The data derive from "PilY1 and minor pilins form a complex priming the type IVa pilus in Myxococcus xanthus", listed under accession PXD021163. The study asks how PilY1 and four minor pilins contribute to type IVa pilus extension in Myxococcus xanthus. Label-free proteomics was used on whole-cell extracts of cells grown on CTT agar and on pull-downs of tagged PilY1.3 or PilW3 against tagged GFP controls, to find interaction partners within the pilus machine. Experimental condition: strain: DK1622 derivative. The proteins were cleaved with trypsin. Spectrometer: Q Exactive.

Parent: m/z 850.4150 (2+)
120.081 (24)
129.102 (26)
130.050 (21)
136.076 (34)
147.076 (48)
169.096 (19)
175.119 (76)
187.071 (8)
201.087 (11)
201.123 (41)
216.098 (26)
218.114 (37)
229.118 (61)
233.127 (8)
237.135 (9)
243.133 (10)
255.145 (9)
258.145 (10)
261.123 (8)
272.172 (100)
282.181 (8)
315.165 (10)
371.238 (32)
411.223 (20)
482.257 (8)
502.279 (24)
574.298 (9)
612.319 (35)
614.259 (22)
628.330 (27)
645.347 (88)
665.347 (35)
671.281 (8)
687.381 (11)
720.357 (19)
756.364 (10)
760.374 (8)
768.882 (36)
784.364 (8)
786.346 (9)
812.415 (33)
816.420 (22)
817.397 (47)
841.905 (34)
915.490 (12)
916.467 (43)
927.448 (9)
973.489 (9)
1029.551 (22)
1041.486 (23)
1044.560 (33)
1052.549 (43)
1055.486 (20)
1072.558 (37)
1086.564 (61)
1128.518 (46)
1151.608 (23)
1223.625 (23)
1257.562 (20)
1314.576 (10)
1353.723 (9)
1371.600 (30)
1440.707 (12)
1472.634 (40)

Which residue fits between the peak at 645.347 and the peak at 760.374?
The spacing comes out at 115.027. That corresponds to aspartate (D), residue mass 115.027.

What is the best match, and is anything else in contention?
YPSEHGIVGDGWLNR (confidence 0.99)

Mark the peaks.
136.076 → imm. Y
175.119 → y_1
233.127 → a_2
261.123 → b_2
612.319 → y_11++
614.259 → b_5
645.347 → y_5
671.281 → b_6
720.357 → y_13++
756.364 → a_7
760.374 → y_6
768.882 → y_14++
784.364 → b_7
817.397 → y_7
841.905 → prec-NH3++
916.467 → y_8
1029.551 → y_9
1055.486 → b_10
1086.564 → y_10
1223.625 → y_11
Probably co-isolated: VETGGESNDFYMVPR [z=2] - b_2 229.118, y_2 272.172, y_3 371.238, y_4 502.279, y_5 665.347, y_6 812.415, y_8 1041.486, y_9 1128.518, y_10 1257.562, y_11 1314.576, y_12 1371.600